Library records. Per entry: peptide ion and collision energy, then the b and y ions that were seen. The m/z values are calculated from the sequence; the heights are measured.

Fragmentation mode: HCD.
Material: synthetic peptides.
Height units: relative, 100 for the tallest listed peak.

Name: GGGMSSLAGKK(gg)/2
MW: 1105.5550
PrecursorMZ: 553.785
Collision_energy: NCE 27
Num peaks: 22
115.050 2 b2
172.072 13 b3
261.156 21 y1
303.112 12 b4
389.251 8 y2
390.144 13 b5
402.732 3 y7^2
446.272 59 y3
468.253 8 y8^2
477.176 7 b6
496.763 26 y9^2
517.309 85 y4
525.274 22 y10^2
590.260 8 b7
630.393 41 y5
661.297 9 b8
717.425 61 y6
718.319 1 b9
804.457 100 y7
846.414 3 b10
935.498 3 y8
992.519 4 y9

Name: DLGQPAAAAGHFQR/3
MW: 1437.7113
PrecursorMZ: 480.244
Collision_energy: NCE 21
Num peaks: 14
229.118 19 b2
286.140 3 b3
414.198 6 b4
429.222 2 y8^2
464.741 2 y9^2
513.267 100 y10^2
568.778 4 b12^2
577.297 2 y11^2
605.807 49 y12^2
644.326 3 y5
715.363 2 y6
786.401 2 y7
857.438 2 y8
1025.528 2 y10

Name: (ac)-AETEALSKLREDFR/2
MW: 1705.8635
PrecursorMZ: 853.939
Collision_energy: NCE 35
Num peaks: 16
175.119 10 y1
243.098 4 b2
322.187 100 y2
344.145 5 b3
437.214 3 y3
473.188 9 b4
544.225 7 b5
566.257 2 y4
582.330 1 y9^2
617.849 5 y10^2
732.894 5 y12^2
1050.569 2 y8
1141.621 1 b10
1270.664 1 b11
1385.691 43 b12
1532.759 1 b13

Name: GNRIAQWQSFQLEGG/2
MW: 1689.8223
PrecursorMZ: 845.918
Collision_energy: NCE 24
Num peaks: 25
262.103 20 y3
328.173 15 b3
375.187 38 y4
441.257 26 b4
477.749 5 b8^2
503.246 28 y5
512.294 39 b5
521.265 7 b9^2
594.799 10 b10^2
640.353 81 b6
650.314 39 y6
658.828 74 b11^2
715.370 100 b12^2
737.346 17 y7
779.892 92 b13^2
808.402 19 b14^2
826.432 53 b7
865.405 15 y8
954.490 92 b8
1041.522 33 b9
1051.484 16 y9
1179.543 11 y10
1188.591 71 b10
1316.649 75 b11
1429.734 39 b12

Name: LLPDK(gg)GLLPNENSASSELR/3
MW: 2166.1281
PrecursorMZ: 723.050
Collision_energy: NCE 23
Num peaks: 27
175.119 1 y1
227.175 26 b2
288.203 3 y2
369.711 3 b6^2
417.246 1 y3
496.736 1 y9^2
504.278 4 y4
591.310 14 y5
602.284 76 y11^2
652.864 1 b11^2
658.826 12 y12^2
662.347 13 y6
681.393 1 b5
738.414 44 b6
743.878 1 y14^2
749.379 11 y7
753.402 1 b13^2
851.499 6 b7
863.422 11 y8
864.947 3 y15^2
922.461 1 y16^2
964.583 14 b8
970.987 100 y17^2
992.464 4 y9
1106.507 3 y10
1203.560 12 y11
1316.644 1 y12

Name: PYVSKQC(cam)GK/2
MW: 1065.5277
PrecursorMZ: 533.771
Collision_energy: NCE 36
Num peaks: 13
147.113 26 y1
204.134 10 y2
261.123 100 b2
354.179 6 y6^2
360.192 11 b3
364.165 44 y3
403.713 6 y7^2
485.245 14 y8^2
492.223 27 y4
620.318 24 y5
707.350 90 y6
806.419 89 y7
969.482 55 y8

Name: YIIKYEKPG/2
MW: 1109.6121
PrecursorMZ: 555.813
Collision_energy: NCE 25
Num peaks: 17
173.092 100 y2
277.155 63 b2
301.187 11 y3
361.198 5 y6^2
390.239 16 b3
417.740 46 y7^2
430.230 8 y4
469.771 2 b7^2
474.282 11 y8^2
518.297 9 b8^2
593.293 41 y5
681.397 16 b5
721.388 44 y6
810.440 29 b6
834.472 78 y7
938.535 51 b7
947.556 3 y8

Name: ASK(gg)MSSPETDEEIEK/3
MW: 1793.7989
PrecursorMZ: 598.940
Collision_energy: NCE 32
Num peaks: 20
147.113 20 y1
159.076 12 b2
276.155 15 y2
389.239 18 y3
401.214 11 b3
432.203 5 y7^2
518.282 14 y4
532.255 9 b4
545.251 67 y9^2
588.767 5 y10^2
647.325 27 y5
706.319 28 b6
762.352 41 y6
863.399 100 y7
932.414 5 b8
992.442 31 y8
1089.495 29 y9
1176.527 5 y10
1263.559 8 y11
1394.599 3 y12

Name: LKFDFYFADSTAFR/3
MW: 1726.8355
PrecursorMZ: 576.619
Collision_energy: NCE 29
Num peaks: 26
175.119 10 y1
242.186 11 b2
247.640 3 y4^2
291.156 3 y5^2
322.187 13 y2
384.188 2 y7^2
389.255 2 b3
393.224 39 y3
407.710 5 b6^2
457.722 5 y8^2
481.245 4 b7^2
494.272 37 y4
504.282 8 b4
516.763 2 b8^2
539.254 4 y9^2
581.304 68 y5
617.793 1 b10^2
651.350 18 b5
696.331 100 y6
767.368 71 y7
807.883 1 y13^2
814.413 55 b6
914.437 19 y8
961.482 21 b7
1032.519 4 b8
1147.546 4 b9

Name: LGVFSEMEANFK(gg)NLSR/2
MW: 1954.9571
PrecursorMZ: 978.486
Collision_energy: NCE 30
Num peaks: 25
171.113 12 b2
175.119 16 y1
262.151 28 y2
270.181 61 b3
375.235 15 y3
489.278 53 y4
504.282 5 b5
633.324 13 b6
662.327 13 y10^2
731.416 41 y5
764.365 7 b7
770.365 8 y12^2
843.899 17 y13^2
878.484 42 y6
893.407 13 b8
921.944 15 y15^2
964.444 5 b9
992.527 69 y7
1063.564 100 y8
1192.607 83 y9
1225.556 7 b11
1323.647 74 y10
1452.690 31 y11
1539.722 45 y12
1686.790 13 y13